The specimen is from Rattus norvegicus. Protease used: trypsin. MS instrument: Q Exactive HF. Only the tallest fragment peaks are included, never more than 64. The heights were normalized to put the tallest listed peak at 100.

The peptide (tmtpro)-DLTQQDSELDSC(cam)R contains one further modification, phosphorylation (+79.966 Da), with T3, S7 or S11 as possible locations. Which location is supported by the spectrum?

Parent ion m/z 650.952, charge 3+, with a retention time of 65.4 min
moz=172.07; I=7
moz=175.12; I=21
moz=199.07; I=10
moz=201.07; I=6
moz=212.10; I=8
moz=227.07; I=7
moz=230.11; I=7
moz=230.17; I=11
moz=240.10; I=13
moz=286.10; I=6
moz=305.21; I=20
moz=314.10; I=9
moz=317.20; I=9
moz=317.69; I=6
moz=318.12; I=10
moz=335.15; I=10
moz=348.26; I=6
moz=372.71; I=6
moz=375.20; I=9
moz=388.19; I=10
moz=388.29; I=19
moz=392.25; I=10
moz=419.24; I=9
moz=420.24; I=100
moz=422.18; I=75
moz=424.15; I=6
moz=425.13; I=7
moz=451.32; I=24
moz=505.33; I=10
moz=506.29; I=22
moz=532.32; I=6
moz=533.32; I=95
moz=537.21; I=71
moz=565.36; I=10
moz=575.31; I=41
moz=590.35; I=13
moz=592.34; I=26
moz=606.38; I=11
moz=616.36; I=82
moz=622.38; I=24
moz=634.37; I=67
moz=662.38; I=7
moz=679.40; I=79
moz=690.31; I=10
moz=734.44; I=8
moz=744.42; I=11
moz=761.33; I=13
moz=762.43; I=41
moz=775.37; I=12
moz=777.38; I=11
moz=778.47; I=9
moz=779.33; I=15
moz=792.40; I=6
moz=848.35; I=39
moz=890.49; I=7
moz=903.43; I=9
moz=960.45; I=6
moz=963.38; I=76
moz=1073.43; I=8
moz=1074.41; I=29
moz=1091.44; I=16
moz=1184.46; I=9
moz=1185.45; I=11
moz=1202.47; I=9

Agreement with b3 at 634.37, b4 at 762.43 and b5 at 890.49 is found for S7 but not for T3. It is S7, and not S11, that fits y3 at 422.18, y4 at 537.21 and y6 at 779.33. The site is S7, and the peptide is written (tmtpro)-DLTQQDS(ph)ELDSC(cam)R.

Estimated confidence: high
Matched peaks:
y1 175.12
y2 335.15
y3 422.18
y4 537.21
y6 779.33
b1 420.24
b2 533.32
b3 634.37
b4 762.43
b5 890.49
y2-NH3 318.12
y6-H2O 761.33
y7-H3PO4 848.35
y8-H3PO4 963.38
y9-H3PO4 1091.44
b3-H2O 616.36
b4-H2O 744.42
a1 392.25
a2 505.33
a3 606.38
a4 734.44
internal-TQ-H2O 212.10
internal-TQ 230.11
tag ion 305.21